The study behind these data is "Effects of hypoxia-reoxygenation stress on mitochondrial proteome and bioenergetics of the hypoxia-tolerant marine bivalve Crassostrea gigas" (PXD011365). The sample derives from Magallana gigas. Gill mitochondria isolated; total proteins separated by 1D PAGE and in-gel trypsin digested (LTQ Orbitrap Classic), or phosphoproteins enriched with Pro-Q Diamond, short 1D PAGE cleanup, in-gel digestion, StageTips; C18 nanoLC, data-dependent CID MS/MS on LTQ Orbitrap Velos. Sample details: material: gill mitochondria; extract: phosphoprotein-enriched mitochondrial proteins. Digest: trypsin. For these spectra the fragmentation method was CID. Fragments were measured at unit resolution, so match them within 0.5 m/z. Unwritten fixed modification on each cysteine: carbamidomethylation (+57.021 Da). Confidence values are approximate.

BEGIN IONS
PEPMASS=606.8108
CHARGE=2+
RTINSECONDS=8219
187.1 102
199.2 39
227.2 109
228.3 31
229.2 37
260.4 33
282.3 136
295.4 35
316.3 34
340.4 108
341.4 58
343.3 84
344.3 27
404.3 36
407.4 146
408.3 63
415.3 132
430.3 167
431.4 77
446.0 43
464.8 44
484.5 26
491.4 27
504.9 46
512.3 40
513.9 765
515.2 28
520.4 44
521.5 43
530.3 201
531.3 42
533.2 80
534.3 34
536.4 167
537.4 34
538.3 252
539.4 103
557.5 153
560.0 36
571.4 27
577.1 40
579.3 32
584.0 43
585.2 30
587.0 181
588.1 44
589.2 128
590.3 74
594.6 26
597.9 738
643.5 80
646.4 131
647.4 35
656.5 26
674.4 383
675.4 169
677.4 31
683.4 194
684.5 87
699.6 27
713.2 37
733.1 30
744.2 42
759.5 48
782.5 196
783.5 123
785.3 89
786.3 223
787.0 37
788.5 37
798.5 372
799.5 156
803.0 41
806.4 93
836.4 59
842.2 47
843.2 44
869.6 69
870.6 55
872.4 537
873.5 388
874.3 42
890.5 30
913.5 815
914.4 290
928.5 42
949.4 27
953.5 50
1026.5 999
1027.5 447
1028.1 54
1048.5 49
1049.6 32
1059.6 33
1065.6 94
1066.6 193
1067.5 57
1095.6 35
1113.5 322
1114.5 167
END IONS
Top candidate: VSLDDFEFLK
Est. probability: 99%
Modified residues: none
Calculated monoisotopic mass: 1211.6074 Da
Precursor mass error: -0.3 ppm
Explained intensity: 56%
Bonds covered: 9 of 9
Observed mass: 1211.607 Da
Identified fragments:
y_2: 260.4
y_3: 407.4
y_4: 536.4
y_5: 683.4
y_6: 798.5
y_7: 913.5
y_8: 1026.5
y_8(2+): 513.9
y_9: 1113.5
y_9(2+): 557.5
b_2: 187.1
b_4: 415.3
b_5: 530.3
b_6: 677.4
b_7: 806.4
b_8: 953.5
b_9: 1066.6
y_9-H2O: 1095.6
b_3-H2O: 282.3
b_5-H2O: 512.3
b_7-H2O: 788.5
b_9-H2O: 1048.5
prec-H2O(2+): 597.9
b_5 M+1: 531.3
y_4 M+1: 537.4
y_5 M+1: 684.5
y_6 M+1: 799.5
y_7 M+1: 914.4
y_8 M+1: 1027.5
b_9-H2O M+1: 1049.6
b_9 M+1: 1067.5
y_9 M+1: 1114.5